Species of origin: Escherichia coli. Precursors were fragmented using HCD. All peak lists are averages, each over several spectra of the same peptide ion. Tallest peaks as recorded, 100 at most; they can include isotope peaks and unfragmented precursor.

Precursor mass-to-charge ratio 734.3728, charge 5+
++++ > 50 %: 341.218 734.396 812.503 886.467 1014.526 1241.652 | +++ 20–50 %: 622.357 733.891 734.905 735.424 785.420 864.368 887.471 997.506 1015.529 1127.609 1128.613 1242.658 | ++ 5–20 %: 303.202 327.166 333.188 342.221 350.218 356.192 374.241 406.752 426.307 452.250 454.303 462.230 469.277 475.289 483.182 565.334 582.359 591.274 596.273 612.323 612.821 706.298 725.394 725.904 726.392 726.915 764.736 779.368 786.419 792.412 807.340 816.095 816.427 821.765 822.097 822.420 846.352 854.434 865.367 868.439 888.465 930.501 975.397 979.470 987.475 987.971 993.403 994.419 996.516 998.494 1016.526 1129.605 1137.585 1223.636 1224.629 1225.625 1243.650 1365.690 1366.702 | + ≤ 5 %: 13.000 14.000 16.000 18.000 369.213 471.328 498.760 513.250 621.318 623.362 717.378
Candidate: VLHSAWLNSHYQTGLKNLLDTAVLEGTDEESAR
Confidence: fairly confident
Other candidates: none close
Mods: none | Calculated monoisotopic mass: 3666.8278 Da | Intensity explained: 12% | Backbone bonds with an ion: 11 of 32 | From protein: Magnesium-transporting ATPase, P-type 1 (mgtA, P0ABB8) | Organism: Escherichia coli | Stretches of unproven order: V1-H3, S4-T13, G14-L15, K16-A22, V23-L24, S31-R33
Peak assignments: 333.19: y3; 350.22: b3; 452.25: b8-H2O²⁺; 462.23: y4; 513.25: b13³⁺; 591.27: y5; 706.30: y6; 807.34: y7; 821.77: b22³⁺; 822.10: b22³⁺ isotope; 822.42: b22³⁺ 2nd isotope; 846.35: y8-H2O; 854.43: b15²⁺; 864.37: y8; 865.37: y8 isotope; 975.40: y9-H2O; 993.40: y9; 994.42: y9 isotope; 1137.59: b20-NH3²⁺; 1223.64: b22-NH3²⁺